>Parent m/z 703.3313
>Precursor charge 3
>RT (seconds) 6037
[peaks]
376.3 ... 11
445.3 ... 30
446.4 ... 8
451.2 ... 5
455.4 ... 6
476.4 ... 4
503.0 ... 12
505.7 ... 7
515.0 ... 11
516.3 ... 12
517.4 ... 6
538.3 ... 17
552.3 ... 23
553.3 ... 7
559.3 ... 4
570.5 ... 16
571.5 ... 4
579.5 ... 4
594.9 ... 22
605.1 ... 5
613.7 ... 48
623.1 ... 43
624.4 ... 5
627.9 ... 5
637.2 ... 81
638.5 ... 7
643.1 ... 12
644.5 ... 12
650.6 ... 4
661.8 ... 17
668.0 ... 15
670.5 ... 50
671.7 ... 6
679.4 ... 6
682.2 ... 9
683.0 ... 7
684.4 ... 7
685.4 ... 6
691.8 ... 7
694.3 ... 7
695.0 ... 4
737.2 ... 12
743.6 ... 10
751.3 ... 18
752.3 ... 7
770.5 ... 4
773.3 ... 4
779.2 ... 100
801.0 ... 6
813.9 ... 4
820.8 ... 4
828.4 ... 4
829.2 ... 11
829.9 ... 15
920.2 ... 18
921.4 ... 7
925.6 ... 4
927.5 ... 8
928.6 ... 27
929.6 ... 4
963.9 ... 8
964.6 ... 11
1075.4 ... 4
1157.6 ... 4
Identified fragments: y4 at 451.2, y7 +HQG at 773.3, b9 at 1075.4, b9^2 at 538.3, b10^2 +I at 594.9, b13^2 +FHQ at 801.0, b14^2 +G at 829.2, b16^2 +PT at 928.6, b17^2 +A at 963.9, b12^2 or y14-18^2 at 737.2
Peptide: (+229.16)-SDGEEEAGAIFHQGPTAY (90%)
Formula: C89[13C]4H135N22[15N]O33 | Matched intensity: 13% | Bonds covered: 7 of 17 | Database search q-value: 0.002 | Taxon: Paratrimastix pyriformis | Cleavage: one end was not made by the enzyme

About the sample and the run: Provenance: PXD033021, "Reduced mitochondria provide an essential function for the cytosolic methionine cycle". The sample comes from Paratrimastix pyriformis. The proteins had been digested by trypsin. Instrument = Orbitrap Fusion; fragmentation = CID. The fragment scans are low resolution (about ±0.5 m/z).